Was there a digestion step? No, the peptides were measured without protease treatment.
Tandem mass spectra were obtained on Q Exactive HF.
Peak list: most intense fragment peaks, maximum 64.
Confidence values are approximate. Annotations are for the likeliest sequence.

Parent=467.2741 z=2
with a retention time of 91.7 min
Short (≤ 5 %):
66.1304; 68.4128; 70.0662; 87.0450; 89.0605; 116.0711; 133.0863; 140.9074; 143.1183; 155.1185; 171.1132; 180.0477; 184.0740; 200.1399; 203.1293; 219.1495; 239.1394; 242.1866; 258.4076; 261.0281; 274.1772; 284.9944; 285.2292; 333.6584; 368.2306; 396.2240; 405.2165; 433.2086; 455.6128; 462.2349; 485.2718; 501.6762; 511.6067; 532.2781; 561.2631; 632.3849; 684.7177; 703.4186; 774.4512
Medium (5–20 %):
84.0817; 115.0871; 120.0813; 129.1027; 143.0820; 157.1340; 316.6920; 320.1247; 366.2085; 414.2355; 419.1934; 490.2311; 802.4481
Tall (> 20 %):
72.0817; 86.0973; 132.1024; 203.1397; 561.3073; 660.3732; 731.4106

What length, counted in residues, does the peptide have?
The peptide has 9 residues.

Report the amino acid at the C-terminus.
Leucine or isoleucine, symbol L/I.

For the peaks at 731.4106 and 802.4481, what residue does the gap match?
With a residue mass of 71.0371, alanine (A) matches the gap of 71.0375.

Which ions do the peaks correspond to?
[(72.0817, "immonium V"), (84.0817, "immonium K-17"), (86.0973, "immonium L/I"), (115.0871, "int. AA-28"), (120.0813, "immonium F"), (132.1024, "y1"), (143.0820, "int. AA"), (143.1183, "int. LG-28"), (171.1132, "int. LG"), (203.1397, "y2"), (242.1866, "b2"), (274.1772, "y3"), (320.1247, "int. GDF"), (366.2085, "b7(2+)"), (396.2240, "b4-18"), (414.2355, "b4"), (419.1934, "int. GDFV"), (433.2086, "int. LGDF"), (561.3073, "b5"), (660.3732, "b6"), (703.4186, "a7"), (731.4106, "b7"), (774.4512, "a8"), (802.4481, "b8")]

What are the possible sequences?
1. KLGDFVAAL - almost certain

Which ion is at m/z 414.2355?
mz=414.2355; ion=b4; description=the first 4 residues (KLGD), charge 1+